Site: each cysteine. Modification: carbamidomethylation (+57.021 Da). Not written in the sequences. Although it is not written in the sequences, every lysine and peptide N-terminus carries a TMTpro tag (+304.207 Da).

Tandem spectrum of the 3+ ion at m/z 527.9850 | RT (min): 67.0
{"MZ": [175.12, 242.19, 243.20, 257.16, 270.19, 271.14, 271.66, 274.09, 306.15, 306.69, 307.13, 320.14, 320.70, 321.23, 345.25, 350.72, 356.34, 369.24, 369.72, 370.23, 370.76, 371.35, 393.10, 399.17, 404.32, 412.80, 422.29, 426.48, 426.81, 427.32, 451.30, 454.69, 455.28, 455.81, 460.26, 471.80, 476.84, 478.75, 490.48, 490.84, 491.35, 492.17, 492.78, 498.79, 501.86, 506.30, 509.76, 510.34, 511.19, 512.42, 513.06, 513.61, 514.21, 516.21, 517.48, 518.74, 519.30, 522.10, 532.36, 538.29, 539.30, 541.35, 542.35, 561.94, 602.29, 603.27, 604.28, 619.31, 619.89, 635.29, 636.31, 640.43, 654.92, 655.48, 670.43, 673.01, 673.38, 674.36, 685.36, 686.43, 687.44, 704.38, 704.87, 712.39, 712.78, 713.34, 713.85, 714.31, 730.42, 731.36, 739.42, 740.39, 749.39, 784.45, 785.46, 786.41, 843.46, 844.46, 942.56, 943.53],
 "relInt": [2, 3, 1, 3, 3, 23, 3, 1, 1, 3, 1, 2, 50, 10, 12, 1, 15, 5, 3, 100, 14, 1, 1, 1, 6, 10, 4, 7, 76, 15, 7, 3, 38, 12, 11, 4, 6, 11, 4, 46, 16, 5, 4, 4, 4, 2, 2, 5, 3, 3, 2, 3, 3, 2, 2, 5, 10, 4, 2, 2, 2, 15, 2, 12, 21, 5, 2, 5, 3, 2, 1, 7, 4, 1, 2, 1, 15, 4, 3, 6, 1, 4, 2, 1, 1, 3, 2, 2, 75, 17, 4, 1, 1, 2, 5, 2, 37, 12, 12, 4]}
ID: VHVVLGAAADAVR (confidence 0.99)
Protein: CTP:molybdopterin cytidylyltransferase (KY5_6604c, A0A291QJ78); Neutral mass: 1580.933 Da
Peak annotations: y3 = 345.25 | y4 = 460.26 | y6 = 602.29 | y7 = 673.38 | y8 = 730.42 | y9 = 843.46 | y9(2+) = 422.29 | y10 = 942.56 | y10(2+) = 471.80 | b1 = 404.32 | b2 = 541.35 | b2(2+) = 271.14 | b3 = 640.43 | b3(2+) = 320.70 | b4 = 739.42 | b4(2+) = 370.23 | b5(2+) = 426.81 | b6(2+) = 455.28 | b7(2+) = 490.84 | b9(2+) = 561.94 | b11(2+) = 654.92 | b2 isotope = 542.35 | y6 isotope = 603.27 | y7 isotope = 674.36 | y8 isotope = 731.36 | b4 isotope = 740.39 | y9 isotope = 844.46 | y10 isotope = 943.53

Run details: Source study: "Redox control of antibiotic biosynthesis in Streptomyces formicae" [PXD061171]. The biological material was derived from Streptomyces formicae. The sample: material: whole-cell biomass; medium: SFM agar; time: 5 days growth. The digest was prepared with trypsin. These are CID spectra acquired on Orbitrap Eclipse. Low-resolution MS/MS; allow 0.5 m/z on fragment masses.